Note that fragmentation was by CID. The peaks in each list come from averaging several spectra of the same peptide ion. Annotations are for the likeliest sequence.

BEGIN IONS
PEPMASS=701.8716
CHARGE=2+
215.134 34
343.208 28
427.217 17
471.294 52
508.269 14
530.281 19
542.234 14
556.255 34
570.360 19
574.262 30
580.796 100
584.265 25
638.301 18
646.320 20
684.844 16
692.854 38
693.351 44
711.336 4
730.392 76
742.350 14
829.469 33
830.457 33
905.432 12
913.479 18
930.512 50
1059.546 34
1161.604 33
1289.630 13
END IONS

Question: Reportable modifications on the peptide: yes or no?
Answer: Yes, the peptide carries carbamidomethylation on C7.

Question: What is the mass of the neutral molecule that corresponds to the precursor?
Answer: It comes to 1401.729 Da, via (m/z − 1.00728) × 2.

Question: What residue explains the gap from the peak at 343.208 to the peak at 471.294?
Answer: Here the gap is 128.086, a match for lysine (K) with its residue mass of 128.095.

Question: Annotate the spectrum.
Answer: 215.134 (a2) | 343.208 (y3) | 471.294 (y4) | 530.281 (y9 2+) | 556.255 (b5-H2O) | 570.360 (y5) | 574.262 (b5) | 580.796 (y10 2+) | 692.854 (precursor-H2O 2+) | 693.351 (precursor-NH3 2+) | 730.392 (y6) | 829.469 (y7) | 913.479 (y8-NH3) | 930.512 (y8) | 1059.546 (y9) | 1289.630 (y11)

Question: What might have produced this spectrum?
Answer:
* LETETVC(cam)VKPAR	0.99

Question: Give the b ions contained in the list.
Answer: b5.